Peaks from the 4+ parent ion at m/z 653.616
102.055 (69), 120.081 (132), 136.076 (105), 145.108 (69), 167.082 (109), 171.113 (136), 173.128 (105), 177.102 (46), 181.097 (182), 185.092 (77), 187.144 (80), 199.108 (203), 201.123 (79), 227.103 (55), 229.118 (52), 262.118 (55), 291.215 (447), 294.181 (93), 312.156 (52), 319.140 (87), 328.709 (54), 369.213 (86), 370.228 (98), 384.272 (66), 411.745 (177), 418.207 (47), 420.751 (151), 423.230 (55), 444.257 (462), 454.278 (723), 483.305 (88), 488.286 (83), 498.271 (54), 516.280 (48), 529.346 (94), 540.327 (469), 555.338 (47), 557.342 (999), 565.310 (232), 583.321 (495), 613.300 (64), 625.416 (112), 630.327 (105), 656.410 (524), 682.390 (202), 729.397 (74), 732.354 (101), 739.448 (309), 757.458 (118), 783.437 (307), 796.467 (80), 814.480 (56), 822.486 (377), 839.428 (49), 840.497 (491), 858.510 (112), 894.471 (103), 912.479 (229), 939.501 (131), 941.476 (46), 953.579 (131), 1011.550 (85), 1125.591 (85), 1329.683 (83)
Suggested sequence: [iTRAQ4plex]-LGEIVTTIPTIGFNVETVEYK[iTRAQ4plex]
Probability: 0.99
Chemical formula: C115[13C]6H195N25[15N]2O36
Calculated monoisotopic mass: 2610.4400 Da
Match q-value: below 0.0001
Neutral mass: 2610.435 Da
Interpreted peaks: 291.215 y1, 454.278 y2, 583.321 y3, 682.390 y4, 783.437 y5, 912.479 y6, 1011.550 y7, 1125.591 y8, 1329.683 y10, 444.257 b3, 557.342 b4, 656.410 b5, 757.458 b6, 858.510 b7, 565.310 y3-H2O, 894.471 y6-H2O, 739.448 b6-H2O, 840.497 b7-H2O, 953.579 b8-H2O, 529.346 a4, 171.113 internal-IG, 173.128 internal-VT-CO, 181.097 internal-PT-H2O, 199.108 internal-PT, 201.123 internal-VT, 229.118 internal-VE, 262.118 internal-FN, 319.140 internal-GFN, 369.213 internal-PTIG, 418.207 internal-GFNV, 516.280 internal-PTIGF, 630.327 internal-PTIGFN, 102.055 imm. E, 120.081 imm. F, 136.076 imm. Y, 145.108 cleaved tag

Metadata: Sample species: Mus musculus. Sample conditions: material: sperm; itraq mix: Cmtm4 knockout and wild type. enzyme=trypsin. The instrument in this experiment was Q Exactive.